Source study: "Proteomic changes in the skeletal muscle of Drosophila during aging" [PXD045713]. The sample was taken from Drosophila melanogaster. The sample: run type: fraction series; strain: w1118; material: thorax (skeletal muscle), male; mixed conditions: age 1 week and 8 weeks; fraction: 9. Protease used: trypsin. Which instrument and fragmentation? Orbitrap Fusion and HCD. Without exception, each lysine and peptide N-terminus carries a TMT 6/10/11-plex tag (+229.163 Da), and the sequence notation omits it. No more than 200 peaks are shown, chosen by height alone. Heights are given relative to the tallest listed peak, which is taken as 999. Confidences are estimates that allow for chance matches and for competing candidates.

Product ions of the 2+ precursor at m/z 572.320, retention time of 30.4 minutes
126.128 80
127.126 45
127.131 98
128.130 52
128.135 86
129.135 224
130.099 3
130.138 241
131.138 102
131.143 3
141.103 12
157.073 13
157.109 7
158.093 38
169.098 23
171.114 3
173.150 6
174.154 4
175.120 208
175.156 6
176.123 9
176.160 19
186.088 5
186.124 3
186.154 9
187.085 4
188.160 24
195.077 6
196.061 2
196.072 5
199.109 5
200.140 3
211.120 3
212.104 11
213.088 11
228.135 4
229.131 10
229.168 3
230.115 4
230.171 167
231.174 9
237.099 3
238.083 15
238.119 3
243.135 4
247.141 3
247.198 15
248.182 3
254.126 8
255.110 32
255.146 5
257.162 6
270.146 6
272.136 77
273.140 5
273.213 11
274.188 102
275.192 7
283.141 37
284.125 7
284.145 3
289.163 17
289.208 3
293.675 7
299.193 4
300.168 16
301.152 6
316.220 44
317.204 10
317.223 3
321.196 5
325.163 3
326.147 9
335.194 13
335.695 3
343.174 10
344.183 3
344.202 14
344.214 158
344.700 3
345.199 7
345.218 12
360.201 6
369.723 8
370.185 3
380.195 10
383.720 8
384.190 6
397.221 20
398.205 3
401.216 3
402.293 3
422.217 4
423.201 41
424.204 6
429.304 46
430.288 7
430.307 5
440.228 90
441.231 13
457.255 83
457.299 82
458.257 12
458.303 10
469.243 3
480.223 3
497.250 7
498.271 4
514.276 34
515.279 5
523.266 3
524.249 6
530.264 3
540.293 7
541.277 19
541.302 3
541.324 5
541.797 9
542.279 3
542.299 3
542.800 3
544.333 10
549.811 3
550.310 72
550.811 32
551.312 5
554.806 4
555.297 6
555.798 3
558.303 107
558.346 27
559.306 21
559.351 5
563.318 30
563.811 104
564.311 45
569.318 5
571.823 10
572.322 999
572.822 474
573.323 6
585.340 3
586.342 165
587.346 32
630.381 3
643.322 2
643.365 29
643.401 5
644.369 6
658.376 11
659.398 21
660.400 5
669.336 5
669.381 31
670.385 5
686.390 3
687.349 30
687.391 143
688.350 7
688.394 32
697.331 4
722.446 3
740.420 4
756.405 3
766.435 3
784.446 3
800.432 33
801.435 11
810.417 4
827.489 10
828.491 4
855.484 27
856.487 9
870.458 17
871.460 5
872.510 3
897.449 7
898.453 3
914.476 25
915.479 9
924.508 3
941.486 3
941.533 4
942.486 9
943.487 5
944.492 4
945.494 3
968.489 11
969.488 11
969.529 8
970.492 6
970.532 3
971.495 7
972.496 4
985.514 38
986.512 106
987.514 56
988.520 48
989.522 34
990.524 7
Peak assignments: 175.12 -> y1 +R, 289.16 -> y2 +N, 360.20 -> y3 +A, 457.26 -> y4 +P, 229.13 -> y4(2+), 558.30 -> y5 +T, 687.35 -> y6 +E, 800.43 -> y7 +L, 344.21 -> b1 +N, 457.30 -> b2 +L, 586.34 -> b3 +E, 687.39 -> b4 +T, 784.45 -> b5 +P, 855.48 -> b6 +A, 969.53 -> b7 +N, 157.11 -> y1-H2O, 158.09 -> y1-NH3, 272.14 -> y2-NH3, 343.17 -> y3-NH3, 440.23 -> y4-NH3, 540.29 -> y5-H2O, 541.28 -> y5-NH3, 669.34 -> y6-H2O, 569.32 -> b3-NH3, 669.38 -> b4-H2O, 766.44 -> b5-H2O, 316.22 -> a1, 429.30 -> a2, 558.35 -> a3, 659.40 -> a4, 827.49 -> a6, 941.53 -> a7, 563.32 -> precursor-H2O(2+), 563.81 -> precursor-NH3(2+), 572.32 -> precursor(2+), 141.10 -> int. PA-CO, 169.10 -> int. PA, 171.11 -> int. TP-CO, 186.09 -> int. AN, 199.11 -> int. TP, 243.14 -> int. LE, 270.15 -> int. TPA, 283.14 -> int. PAN, 344.18 -> int. LET, 384.19 -> int. TPAN, 230.17 -> whole tag, 126.13 -> tag reporter, 127.13 -> tag reporter, 127.13 -> tag reporter, 128.13 -> tag reporter, 128.14 -> tag reporter, 129.14 -> tag reporter, 130.14 -> tag reporter, 131.14 -> tag reporter, 131.14 -> tag reporter, 176.12 -> y1 13C, 231.17 -> whole tag 13C, 273.14 -> y2-NH3 13C, 284.15 -> int. PAN 13C, 317.22 -> a1 13C, 345.22 -> b1 13C, 430.31 -> a2 13C, 441.23 -> y4-NH3 13C, 458.26 -> y4 13C, 458.30 -> b2 13C, 559.31 -> y5 13C, 559.35 -> a3 13C, 564.31 -> precursor-NH3(2+) 13C, 572.82 -> precursor(2+) 13C, 573.32 -> precursor(2+) 13C2, 587.35 -> b3 13C, 660.40 -> a4 13C, 670.39 -> b4-H2O 13C, 688.35 -> y6 13C, 688.39 -> b4 13C, 801.44 -> y7 13C, 828.49 -> a6 13C, 856.49 -> b6 13C, 970.53 -> b7 13C
Suggested sequence: NLETPANR 99%
Modified residues: only the fixed ones
Molecular formula: C45[13C]4H83N14[15N]O16
From protein: Glutamine synthetase 1, mitochondrial (Gs1, P20477)
Neutral mass: 1142.625 Da